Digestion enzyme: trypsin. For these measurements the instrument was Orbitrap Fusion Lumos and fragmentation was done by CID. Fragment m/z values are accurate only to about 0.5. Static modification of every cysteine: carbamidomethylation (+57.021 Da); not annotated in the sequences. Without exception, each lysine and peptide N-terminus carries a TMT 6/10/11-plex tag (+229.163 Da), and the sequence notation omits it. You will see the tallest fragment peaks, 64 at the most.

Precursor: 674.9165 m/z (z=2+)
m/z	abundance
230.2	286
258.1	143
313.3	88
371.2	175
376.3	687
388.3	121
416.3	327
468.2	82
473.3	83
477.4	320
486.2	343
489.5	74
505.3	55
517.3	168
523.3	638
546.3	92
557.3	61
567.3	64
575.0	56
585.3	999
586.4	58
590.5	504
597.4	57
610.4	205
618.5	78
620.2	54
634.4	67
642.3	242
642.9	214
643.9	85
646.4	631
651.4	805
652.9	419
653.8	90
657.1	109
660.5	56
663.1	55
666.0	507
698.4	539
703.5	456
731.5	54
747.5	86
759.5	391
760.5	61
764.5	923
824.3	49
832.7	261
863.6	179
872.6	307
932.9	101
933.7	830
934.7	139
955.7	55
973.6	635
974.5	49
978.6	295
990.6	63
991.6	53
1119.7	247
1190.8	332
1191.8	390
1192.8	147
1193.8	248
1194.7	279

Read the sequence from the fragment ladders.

Precursor record: m/z 674.9165 | charge 2+ | neutral mass 1347.818 Da.

With water plus a proton (19.018) as the starting point, the y ladder from the C-terminus reads:
y1 376.3: +357.3 = K(+229.16)
y2 477.4: +101.1 = T
y3 590.5: +113.1 = L/I
y4 703.5: +113.0 = L/I
y5 832.7: +129.2 = E
y6 933.7: +101.0 = T
Beyond the last y ion, up to the whole peptide (MH+): 415.1 = W with the terminal +229.16

The b ions, taken from the N-terminus, build up from a proton (1.007):
b1 416.3: +415.3 = W with the terminal +229.16
b2 517.3: +101.0 = T
b3 646.4: +129.1 = E
b4 759.5: +113.1 = L/I
b5 872.6: +113.1 = L/I
b6 973.6: +101.0 = T
Final b -> MH+ less water: 357.2 = K(+229.16)

Peptide match WTEILTK; calc. mass 1347.817 Da. These steps cannot tell L from I.

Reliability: very strong, 99%
Peaks accounted for: y1 = 376.3 | a1 = 388.3 | b1 = 416.3 | y2 = 477.4 | b2 = 517.3 | y3 = 590.5 | a3 = 618.5 | b3 = 646.4 | prec-H2O²⁺ = 666.0 | y4 = 703.5 | a4 = 731.5 | b4 = 759.5 | b4 M+1 = 760.5 | y5 = 832.7 | b5 = 872.6 | y6 = 933.7 | y6 M+1 = 934.7 | b6-H2O = 955.7 | b6 = 973.6 | b6 M+1 = 974.5